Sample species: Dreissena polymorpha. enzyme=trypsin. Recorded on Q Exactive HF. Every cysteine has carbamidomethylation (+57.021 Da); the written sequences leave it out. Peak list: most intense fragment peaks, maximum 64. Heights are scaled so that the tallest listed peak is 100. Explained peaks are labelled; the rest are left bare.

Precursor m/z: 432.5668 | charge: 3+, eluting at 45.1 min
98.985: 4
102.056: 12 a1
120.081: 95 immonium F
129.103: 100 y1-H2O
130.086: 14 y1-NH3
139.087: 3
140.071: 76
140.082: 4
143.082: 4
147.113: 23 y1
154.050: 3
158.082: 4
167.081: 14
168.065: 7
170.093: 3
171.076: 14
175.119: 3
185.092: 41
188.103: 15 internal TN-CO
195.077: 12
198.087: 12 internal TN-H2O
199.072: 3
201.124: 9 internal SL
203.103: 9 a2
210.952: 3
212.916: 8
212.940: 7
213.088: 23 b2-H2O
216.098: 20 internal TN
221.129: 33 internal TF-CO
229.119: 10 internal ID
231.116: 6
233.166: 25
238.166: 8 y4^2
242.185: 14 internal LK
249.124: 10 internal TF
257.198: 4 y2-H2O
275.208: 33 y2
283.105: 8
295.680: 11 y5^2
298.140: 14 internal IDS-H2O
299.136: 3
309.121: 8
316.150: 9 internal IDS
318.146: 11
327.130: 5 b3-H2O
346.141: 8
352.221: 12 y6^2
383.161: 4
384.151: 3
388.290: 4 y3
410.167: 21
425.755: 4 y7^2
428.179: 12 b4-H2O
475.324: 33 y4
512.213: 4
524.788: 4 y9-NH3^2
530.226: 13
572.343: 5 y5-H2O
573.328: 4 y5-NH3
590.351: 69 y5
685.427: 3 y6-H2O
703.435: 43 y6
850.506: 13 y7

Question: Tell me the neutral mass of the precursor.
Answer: Mass (neutral) 1294.679 Da, computed as (m/z − 1.00728) × 3.

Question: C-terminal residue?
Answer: That is lysine (K).

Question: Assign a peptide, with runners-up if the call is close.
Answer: ETNTFIDSLKK 0.99

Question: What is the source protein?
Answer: Apple domain-containing protein (DPMN_079642, A0A9D4BQ93), residues 115 to 125; number of other genes with the same peptide: 1.